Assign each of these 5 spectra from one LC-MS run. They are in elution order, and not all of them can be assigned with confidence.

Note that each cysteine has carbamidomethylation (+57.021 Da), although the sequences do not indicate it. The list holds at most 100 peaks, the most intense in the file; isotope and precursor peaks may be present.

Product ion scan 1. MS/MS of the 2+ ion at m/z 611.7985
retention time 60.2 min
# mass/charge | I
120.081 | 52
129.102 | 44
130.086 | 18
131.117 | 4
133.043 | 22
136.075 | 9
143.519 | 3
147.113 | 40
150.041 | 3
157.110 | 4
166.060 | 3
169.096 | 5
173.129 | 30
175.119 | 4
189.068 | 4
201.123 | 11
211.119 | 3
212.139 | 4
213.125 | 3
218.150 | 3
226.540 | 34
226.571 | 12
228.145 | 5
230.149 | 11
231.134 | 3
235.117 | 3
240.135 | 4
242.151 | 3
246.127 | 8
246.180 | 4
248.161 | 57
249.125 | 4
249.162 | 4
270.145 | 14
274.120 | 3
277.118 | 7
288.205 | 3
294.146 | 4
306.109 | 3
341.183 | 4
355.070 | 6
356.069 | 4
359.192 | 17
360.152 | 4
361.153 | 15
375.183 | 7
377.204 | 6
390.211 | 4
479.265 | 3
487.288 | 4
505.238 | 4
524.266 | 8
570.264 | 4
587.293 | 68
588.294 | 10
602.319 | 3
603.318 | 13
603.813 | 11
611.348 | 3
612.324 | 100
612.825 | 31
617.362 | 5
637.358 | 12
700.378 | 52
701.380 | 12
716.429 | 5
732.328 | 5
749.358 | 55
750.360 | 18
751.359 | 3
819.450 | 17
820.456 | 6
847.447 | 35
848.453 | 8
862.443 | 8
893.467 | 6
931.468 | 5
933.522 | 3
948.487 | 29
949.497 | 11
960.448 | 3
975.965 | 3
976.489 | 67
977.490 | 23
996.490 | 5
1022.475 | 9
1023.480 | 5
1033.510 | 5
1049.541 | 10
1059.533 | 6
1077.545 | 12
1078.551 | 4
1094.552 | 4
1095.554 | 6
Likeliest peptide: SLCIPFDQSR, probability 99%
Modifications: only the fixed ones
Molecular formula: C52H83N15O17S
Mass error: +1.0 ppm
Intensity explained: 21%
Peak labels: 120.08 (imm(F)), 133.04 (imm(C(cam))), 157.11 (y1-H2O), 173.13 (a2), 175.12 (y1), 201.12 (b2), 361.15 (b3), 375.18 (y6++), 390.21 (y3), 505.24 (y4), 732.33 (y6-NH3), 749.36 (y6), 750.36 (y6 M+1), 751.36 (y6 M+2), 862.44 (y7), 1022.48 (y8), 1023.48 (y8 M+1)
Further peaks fit a co-eluting peptide: RAPFDLFETK (2+, m/z 612.32): 147.11 (y1), 228.15 (b2), 248.16 (y2), 377.20 (y3), 587.29 (b5), 637.36 (y5), 700.38 (b6), 847.45 (b7), 976.49 (b8)

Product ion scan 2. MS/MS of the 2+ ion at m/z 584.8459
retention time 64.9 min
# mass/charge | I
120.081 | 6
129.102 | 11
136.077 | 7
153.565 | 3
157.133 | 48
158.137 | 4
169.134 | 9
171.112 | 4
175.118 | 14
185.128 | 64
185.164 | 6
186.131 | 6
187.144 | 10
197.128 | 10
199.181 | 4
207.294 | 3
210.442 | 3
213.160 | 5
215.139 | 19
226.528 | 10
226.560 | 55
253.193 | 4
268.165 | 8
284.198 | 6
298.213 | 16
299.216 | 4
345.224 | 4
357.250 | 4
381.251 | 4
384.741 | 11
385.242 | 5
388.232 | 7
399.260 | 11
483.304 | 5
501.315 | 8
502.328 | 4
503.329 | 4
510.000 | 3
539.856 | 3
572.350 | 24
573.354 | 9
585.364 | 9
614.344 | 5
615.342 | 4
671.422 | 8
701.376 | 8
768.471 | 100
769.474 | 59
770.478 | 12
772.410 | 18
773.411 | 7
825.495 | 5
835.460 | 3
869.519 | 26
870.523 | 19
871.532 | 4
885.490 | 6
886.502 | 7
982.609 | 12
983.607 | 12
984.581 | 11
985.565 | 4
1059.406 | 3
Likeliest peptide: AIVIASPGWVR, probability 99%
Modifications: none
Molecular formula: C55H89N15O13
Mass error: +0.7 ppm
Intensity explained: 25%
Peak labels: 157.13 (a2), 158.14 (a2 M+1), 175.12 (y1), 185.13 (b2), 186.13 (b2 M+1), 284.20 (b3), 614.34 (y5), 615.34 (y5 M+1), 701.38 (y6), 772.41 (y7), 773.41 (y7 M+1), 885.49 (y8), 984.58 (y9)
Further peaks fit a co-eluting peptide: ALLTPVAIAAAR (2+, m/z 583.87): 298.21 (b3), 388.23 (y4), 399.26 (b4), 501.32 (y5), 572.35 (y6), 671.42 (y7), 768.47 (y8), 869.52 (y9), 982.61 (y10)

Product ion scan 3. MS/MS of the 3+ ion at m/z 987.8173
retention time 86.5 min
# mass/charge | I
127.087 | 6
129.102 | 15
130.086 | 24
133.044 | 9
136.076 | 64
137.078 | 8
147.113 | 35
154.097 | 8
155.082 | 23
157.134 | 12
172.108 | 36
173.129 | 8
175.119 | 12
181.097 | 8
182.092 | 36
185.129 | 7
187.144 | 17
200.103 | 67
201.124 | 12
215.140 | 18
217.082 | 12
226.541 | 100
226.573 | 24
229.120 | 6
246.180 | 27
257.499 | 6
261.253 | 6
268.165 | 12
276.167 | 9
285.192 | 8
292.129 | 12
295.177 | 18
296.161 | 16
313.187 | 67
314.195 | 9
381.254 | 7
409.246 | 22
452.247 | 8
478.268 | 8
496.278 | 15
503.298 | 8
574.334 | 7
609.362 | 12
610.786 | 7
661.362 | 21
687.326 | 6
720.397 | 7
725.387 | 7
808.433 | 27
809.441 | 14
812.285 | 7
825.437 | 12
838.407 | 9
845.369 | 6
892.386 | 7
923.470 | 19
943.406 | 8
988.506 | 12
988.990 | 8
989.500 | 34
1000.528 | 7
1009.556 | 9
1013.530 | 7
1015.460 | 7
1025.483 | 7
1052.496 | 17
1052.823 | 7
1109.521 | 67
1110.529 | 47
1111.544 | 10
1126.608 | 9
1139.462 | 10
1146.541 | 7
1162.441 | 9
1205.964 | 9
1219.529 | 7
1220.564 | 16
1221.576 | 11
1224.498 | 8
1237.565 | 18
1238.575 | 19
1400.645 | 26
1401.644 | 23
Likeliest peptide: TLSSVTQTTVEVDSLYQGEDFSANITR, probability 90%
Modifications: none
Molecular formula: C126H201N33O49
Mass error: +1.7 ppm
Intensity explained: 34%
Protein match: non-chaperonin molecular chaperone ATPase (FOMPIDRAFT_1021055, S8ENZ4)
Peak labels: 136.08 (imm(Y)), 137.08 (imm(Y) M+1), 175.12 (y1), 187.14 (a2), 215.14 (b2), 276.17 (y2), 503.30 (y4), 574.33 (y5), 610.79 (y11-NH3++), 661.36 (y6), 808.43 (y7), 809.44 (y7 M+1), 923.47 (y8), 1000.53 (b10-H2O), 1052.50 (y9), 1109.52 (y10), 1110.53 (y10 M+1), 1220.56 (y11-NH3), 1221.58 (y11-NH3 M+1), 1237.57 (y11), 1238.58 (y11 M+1), 1400.65 (y12), 1401.64 (y12 M+1)

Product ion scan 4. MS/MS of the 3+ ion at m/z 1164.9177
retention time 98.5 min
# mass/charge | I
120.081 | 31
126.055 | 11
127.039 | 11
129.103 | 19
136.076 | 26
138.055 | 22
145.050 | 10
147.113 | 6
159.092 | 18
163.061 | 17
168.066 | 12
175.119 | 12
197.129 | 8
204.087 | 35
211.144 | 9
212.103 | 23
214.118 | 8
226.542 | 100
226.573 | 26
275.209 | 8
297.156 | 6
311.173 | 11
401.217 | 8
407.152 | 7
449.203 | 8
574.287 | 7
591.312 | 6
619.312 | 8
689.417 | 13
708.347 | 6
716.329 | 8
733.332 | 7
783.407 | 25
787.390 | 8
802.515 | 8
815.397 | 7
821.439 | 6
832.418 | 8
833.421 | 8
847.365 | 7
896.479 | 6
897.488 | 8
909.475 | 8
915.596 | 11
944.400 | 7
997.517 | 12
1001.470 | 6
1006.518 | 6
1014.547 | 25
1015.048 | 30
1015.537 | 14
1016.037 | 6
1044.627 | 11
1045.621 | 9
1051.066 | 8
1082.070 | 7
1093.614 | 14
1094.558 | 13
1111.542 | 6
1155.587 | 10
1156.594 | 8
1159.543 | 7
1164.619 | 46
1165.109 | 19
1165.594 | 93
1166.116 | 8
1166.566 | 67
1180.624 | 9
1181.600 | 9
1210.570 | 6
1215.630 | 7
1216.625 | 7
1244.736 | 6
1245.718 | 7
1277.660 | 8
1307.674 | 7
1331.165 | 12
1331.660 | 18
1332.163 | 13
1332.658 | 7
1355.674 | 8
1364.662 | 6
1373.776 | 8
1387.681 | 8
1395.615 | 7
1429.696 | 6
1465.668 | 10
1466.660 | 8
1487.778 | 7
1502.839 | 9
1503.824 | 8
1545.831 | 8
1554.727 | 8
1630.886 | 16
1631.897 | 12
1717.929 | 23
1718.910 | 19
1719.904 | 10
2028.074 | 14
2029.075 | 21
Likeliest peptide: YGIDAVNVGDEGGFAPNVSGAEESLELLTEAIKK, probability 99%
Modifications: none
Molecular formula: C153H242N38O55
Mass error: +0.1 ppm
Intensity explained: 32%
Protein match: phosphopyruvate hydratase (FOMPIDRAFT_1026101, S8F7G9)
Peak labels: 120.08 (imm(F)), 129.10 (y1-H2O), 136.08 (imm(Y)), 147.11 (y1), 275.21 (y2), 311.17 (internal PNV), 449.20 (b4), 591.31 (a6), 619.31 (b6), 689.42 (y6), 716.33 (b7-NH3), 802.52 (y7), 815.40 (b8-NH3), 832.42 (b8), 833.42 (b8 M+1), 915.60 (y8), 1014.55 (y19++), 1015.05 (y19++ M+1), 1044.63 (y9), 1045.62 (y9 M+1), 1180.62 (y23++), 1244.74 (y11), 1331.17 (y26++), 1331.66 (y26++ M+1), 1332.16 (y26++ M+2), 1332.66 (y26++ M+3), 1373.78 (y12), 1465.67 (b15), 1466.66 (b15 M+1), 1502.84 (y13), 1630.89 (y15), 1631.90 (y15 M+1), 1717.93 (y16), 2028.07 (y19), 2029.08 (y19 M+1)

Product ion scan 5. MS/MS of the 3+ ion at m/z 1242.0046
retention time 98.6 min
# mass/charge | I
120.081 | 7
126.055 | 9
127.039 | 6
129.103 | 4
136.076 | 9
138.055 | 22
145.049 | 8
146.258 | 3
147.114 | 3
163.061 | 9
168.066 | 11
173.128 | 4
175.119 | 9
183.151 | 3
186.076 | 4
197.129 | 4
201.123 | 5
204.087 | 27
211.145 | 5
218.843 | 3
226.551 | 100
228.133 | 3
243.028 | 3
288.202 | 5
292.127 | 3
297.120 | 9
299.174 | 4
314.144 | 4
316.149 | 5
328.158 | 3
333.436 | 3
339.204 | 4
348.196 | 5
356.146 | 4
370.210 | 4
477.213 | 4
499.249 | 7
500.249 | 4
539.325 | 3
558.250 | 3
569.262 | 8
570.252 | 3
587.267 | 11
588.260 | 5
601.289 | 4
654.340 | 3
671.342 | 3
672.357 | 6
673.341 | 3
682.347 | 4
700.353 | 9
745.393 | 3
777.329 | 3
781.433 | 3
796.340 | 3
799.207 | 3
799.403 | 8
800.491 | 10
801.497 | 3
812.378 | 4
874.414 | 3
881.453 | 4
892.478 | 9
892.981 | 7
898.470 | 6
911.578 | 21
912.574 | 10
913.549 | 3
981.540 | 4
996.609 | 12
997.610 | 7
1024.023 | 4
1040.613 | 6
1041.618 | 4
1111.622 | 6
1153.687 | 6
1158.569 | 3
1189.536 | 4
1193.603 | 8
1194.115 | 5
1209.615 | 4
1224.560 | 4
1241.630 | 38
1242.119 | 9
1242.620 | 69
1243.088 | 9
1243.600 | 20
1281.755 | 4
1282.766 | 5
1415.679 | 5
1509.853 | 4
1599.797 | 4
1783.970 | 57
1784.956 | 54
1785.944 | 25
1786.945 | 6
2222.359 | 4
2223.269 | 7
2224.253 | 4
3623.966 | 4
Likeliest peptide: QGQYQPLSMEIQVPIIYAGVNGLLDPVPVDKITK, probability 60%
Peak labels: 129.10 (y1-H2O), 136.08 (imm(Y)), 147.11 (y1), 297.12 (b3-NH3), 314.14 (b3), 477.21 (b4), 587.27 (b5-H2O), 800.49 (y7), 801.50 (y7 M+1), 996.61 (y9), 997.61 (y9 M+1), 1111.62 (y10), 1281.76 (y24++), 1599.80 (b14)

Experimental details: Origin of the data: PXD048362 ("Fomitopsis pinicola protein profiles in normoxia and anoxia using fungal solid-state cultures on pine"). Sample species: Fomitopsis pinicola. Digest: trypsin. These spectra were measured on Orbitrap Exploris 480.